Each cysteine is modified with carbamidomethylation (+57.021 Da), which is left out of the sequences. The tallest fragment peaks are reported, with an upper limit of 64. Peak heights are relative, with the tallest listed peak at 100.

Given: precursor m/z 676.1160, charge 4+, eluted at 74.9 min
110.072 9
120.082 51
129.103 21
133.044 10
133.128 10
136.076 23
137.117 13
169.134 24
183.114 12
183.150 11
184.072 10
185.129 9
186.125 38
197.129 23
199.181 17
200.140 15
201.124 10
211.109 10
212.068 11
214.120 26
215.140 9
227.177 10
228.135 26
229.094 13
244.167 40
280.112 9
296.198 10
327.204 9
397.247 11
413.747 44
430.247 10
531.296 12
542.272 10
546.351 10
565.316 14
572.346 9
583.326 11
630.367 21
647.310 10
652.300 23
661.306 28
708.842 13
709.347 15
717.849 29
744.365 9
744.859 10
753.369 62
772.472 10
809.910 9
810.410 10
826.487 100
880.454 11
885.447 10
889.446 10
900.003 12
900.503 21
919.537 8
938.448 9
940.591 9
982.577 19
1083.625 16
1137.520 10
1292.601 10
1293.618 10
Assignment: NVLKEHADDDPSLAITGVPVVTWPK
Confidence: 0.99
Not ruled out: none
Precursor error: +8.4 ppm; Cleavages seen: 13 of 24; Source protein: Lysine-specific demethylase 2B (KDM2B, Q8NHM5); Protein positions: 550-574
Interpreted peaks: 110.072 imm. H, 129.103 y1-H2O, 169.134 internal VP-CO, 183.114 internal SL-H2O, 185.129 internal LA, 186.125 a2, 197.129 internal VP, 201.124 internal SL, 214.120 b2, 215.140 internal IT, 244.167 y2, 296.198 internal VPV, 327.204 b3, 397.247 internal PVVT, 413.747 y7++, 430.247 y3, 531.296 y4, 583.326 internal PVVTW, 630.367 y5, 652.300 b12-H2O++, 661.306 b12++, 708.842 b13-H2O++, 709.347 b13-H2O++ M+1, 717.849 b13++, 744.365 b14-H2O++, 744.859 b14-NH3++, 753.369 b14++, 809.910 b15++, 810.410 b15++ M+1, 826.487 y7, 982.577 y9, 1083.625 y10, 1137.520 b10

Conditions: The origin of the sample is Homo sapiens. Recorded for this sample: extract: whole proteome; method: triplex SILAC (light/medium/heavy), basic reversed-phase fractionation, Q Exactive; silac mix: light DMSO, medium lenalidomide 1 uM, heavy lenalidomide 10 uM; fraction: 14. Digestion: trypsin. How were the ions fragmented? By HCD.